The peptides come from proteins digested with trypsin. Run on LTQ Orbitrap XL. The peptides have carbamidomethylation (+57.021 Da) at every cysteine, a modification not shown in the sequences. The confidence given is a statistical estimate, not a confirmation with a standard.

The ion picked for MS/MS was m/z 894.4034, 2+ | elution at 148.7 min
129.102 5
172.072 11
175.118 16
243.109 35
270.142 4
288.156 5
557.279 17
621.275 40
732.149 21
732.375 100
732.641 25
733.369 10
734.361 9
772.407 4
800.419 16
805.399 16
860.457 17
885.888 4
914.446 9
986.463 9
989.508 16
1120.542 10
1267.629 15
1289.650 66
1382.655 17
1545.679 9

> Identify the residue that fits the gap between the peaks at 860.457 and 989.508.
The gap comes to 129.051. The residue that fits is glutamate (E), residue mass 129.043.

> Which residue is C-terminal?
R, arginine.

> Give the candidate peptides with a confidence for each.
NGAYDFMEKPFSPER
Probability: 99%
Also possible: none

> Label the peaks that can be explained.
175.12: y1
732.38: y6
860.46: y7
989.51: y8
1120.54: y9
1267.63: y10
1382.66: y11
1545.68: y12
172.07: b2
243.11: b3
885.89: parent-NH3++

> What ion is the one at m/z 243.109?
At m/z 243.109 the ion is b3, which denotes the first 3 residues (NGA), charge 1+.

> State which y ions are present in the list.
y1, y6, y7, y8, y9, y10, y11 and y12.

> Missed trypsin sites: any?
None were missed.